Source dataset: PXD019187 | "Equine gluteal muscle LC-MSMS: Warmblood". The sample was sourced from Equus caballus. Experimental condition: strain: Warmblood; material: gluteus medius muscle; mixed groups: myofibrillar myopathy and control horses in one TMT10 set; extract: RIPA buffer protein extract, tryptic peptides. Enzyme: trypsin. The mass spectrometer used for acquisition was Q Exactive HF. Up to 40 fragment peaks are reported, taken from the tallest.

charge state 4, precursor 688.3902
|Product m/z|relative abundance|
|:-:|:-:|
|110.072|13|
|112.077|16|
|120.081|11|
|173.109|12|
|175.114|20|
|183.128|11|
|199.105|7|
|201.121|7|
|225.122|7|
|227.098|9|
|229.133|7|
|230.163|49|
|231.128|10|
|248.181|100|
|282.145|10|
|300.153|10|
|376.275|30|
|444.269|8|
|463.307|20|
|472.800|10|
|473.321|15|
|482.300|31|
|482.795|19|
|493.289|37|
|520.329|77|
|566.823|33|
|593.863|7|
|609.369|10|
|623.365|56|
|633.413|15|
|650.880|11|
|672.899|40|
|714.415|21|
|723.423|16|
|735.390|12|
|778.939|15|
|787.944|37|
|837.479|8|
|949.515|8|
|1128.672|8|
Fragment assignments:
376.275	y1
463.307	y2
520.329	y3
633.413	y4
493.289	b5^2
566.823	b6^2
623.365	b7^2
672.899	b8^2
723.423	b9^2
787.944	b10^2
837.479	b11^2
714.415	b9-18^2
778.939	b10-18^2
201.121	VT internal
120.081	imm(F)
Peptide: (+229.16)-EK(+229.16)GPDFLVTEVENGGSLGSK(+229.16)
P(correct): 0.90
Mods: a TMT 6/10/11-plex tag on the N-terminus, a TMT 6/10/11-plex tag on K2 and a TMT 6/10/11-plex tag on K20
Elemental formula: C113[13C]12H203N26[15N]3O39
Calculated monoisotopic mass: 2749.5107 Da
Share of listed intensity explained: 50%
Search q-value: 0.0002
Protein: Pyruvate kinase (PKM, A0A3Q2I196)
Measured neutral mass: 2749.532 Da
Residues whose order the peaks leave open: E1-D5, E12-S16